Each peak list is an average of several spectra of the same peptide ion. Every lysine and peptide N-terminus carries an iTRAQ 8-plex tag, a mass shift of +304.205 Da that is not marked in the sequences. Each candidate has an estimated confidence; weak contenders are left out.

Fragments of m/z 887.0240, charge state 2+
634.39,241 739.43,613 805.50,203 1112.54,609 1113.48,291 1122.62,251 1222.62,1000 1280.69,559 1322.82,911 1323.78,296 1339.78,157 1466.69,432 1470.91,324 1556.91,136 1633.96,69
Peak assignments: [(634.39, "b3-H2O"), (739.43, "b4"), (1112.54, "b7"), (1113.48, "b7 iso1"), (1222.62, "y8"), (1322.82, "b9"), (1323.78, "b9 iso1")]
Peptide call: FVTSPEFPLK - 0.90
Mods: only the fixed ones
Intensity explained: 65%
Bonds covered: 4 of 9
Source protein: Serine hydroxymethyltransferase 3, chloroplastic (SHM3, Q94JQ3)
Location: 498-507
Order not fixed by the main ion series: F1-V2, T3-S4, P5-F7, P8-L9

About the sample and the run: The sample was sourced from Arabidopsis thaliana. The method of fragmentation was CID. Fragment masses are of low resolution, good to about 0.5 m/z.